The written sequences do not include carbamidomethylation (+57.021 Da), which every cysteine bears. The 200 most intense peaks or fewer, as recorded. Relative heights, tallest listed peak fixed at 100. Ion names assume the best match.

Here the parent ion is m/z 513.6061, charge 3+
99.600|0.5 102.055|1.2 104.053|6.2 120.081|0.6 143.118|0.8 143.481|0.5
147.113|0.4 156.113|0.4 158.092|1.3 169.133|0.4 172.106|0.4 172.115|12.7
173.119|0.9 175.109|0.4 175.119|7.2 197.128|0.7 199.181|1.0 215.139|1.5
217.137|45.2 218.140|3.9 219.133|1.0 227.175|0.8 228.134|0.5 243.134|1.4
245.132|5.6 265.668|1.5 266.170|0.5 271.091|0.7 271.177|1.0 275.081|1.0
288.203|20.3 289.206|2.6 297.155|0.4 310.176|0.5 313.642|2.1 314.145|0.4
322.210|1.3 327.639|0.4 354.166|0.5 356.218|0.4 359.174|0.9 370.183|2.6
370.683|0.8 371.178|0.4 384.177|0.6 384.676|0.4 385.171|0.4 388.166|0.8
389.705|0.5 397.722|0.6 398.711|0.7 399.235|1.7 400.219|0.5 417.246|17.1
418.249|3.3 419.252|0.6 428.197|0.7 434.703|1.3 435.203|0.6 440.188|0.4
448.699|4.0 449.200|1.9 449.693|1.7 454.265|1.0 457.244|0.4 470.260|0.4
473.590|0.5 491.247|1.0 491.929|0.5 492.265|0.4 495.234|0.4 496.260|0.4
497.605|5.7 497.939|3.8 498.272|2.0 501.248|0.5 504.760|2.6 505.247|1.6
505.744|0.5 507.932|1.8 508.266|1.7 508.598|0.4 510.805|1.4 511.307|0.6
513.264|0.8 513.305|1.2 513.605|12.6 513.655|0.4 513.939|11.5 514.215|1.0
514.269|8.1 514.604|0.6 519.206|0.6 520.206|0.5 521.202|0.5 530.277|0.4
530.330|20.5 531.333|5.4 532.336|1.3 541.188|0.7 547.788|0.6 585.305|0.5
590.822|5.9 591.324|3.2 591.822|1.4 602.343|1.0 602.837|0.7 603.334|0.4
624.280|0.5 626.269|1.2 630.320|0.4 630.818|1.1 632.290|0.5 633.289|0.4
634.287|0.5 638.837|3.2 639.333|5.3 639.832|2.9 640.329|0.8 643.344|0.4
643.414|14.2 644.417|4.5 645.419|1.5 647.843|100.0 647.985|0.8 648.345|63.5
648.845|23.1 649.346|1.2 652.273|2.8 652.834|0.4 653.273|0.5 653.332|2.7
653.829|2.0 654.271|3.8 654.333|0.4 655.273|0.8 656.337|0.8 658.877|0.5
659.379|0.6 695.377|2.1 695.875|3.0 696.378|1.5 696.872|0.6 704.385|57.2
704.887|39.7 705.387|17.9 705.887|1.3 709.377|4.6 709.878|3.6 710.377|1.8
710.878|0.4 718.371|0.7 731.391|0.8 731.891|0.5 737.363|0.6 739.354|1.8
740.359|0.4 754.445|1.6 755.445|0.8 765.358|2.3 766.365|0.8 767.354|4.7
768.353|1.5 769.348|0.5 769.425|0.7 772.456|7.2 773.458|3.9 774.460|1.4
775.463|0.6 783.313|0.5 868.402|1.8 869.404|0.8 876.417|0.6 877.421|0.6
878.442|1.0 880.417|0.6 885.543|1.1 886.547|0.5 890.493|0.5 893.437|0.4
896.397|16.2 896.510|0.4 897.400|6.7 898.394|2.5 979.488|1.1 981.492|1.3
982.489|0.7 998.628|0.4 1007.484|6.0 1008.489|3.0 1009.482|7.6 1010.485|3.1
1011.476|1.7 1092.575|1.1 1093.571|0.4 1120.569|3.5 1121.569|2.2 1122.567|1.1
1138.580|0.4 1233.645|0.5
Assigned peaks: nothing assigned
Candidates, best first: no reliable match
Observed mass: 1537.796 Da

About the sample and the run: The sample was sourced from Caenorhabditis elegans. Recorded for this sample: treatment: BS3 cross-linking; dose: 0.5 mM BS3; extract: in-gel trypsin digest of cross-linked bands. Protease for the digest: trypsin. MS instrument: Orbitrap Ascend.